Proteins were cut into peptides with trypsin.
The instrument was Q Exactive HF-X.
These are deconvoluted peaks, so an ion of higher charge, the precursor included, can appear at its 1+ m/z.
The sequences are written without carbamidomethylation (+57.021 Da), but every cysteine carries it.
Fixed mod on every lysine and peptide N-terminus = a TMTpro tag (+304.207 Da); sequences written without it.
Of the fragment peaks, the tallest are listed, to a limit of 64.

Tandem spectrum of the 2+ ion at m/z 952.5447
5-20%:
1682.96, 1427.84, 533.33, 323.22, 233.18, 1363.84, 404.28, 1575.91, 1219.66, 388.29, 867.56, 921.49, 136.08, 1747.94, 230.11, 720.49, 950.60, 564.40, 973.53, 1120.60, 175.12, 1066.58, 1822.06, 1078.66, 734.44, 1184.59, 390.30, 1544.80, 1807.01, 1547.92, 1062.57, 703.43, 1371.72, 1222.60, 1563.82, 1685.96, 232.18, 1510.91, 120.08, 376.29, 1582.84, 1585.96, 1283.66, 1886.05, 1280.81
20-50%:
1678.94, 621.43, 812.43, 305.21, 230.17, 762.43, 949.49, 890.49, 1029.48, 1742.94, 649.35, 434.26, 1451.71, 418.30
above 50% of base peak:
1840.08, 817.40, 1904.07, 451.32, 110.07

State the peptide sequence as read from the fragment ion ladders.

The 2+ precursor at m/z 952.5447 corresponds to a neutral mass of 1903.075 Da.

From a start of water plus a proton (19.018), the y ions read from the C-terminal end:
y1 451.32: +432.30 = K(+304.21)
y2 564.40: +113.08 = L/I
y3 621.43: +57.03 = G
y4 720.49: +99.06 = V
y5 867.56: +147.07 = F
Step from the last y ion to MH+: 1036.52 = a gap, not read here

Stepping through the b ions from the N-terminus, beginning from a proton (1.007):
b1 434.26: +433.25 = E with the terminal +304.21
b3 649.35: +215.09 = a gap that fits N + T, or Q + S (order open)
b4 762.43: +113.08 = L/I
b5 890.49: +128.06 = Q
b7 1184.59: +294.10 = a gap that fits F + M(+15.99), or M + Y (order open)
b8 1283.66: +99.07 = V
Last b ion to whole peptide (MH+, less water): 602.41 = a gap, not read here

Given the precursor mass, the b ion at 890.49 and the y ion at 867.56 break bonds that are 147.04 apart: M(+15.99)

Sequence with mass gaps: E[215.09 Da]LQM[Oxidation]FVGLK. L stands for leucine or isoleucine, which have the same mass.

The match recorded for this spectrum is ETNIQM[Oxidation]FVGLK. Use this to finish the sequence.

- TN: calculated 215.091, observed 215.09
Peptide mass: 1903.073 Da (calculated).

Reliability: 0.99
Annotated peaks: 120.08 [immonium F], 305.21 [intact tag], 434.26 [b1], 451.32 [y1], 564.40 [y2], 621.43 [y3], 649.35 [b3], 720.49 [y4], 734.44 [a4], 762.43 [b4], 867.56 [y5], 890.49 [b5], 950.60 [y6-CH4SO], 973.53 [b6-CH4SO], 1078.66 [y7-CH4SO], 1120.60 [b7-CH4SO], 1184.59 [b7], 1219.66 [b8-CH4SO], 1283.66 [b8], 1904.07 [parent]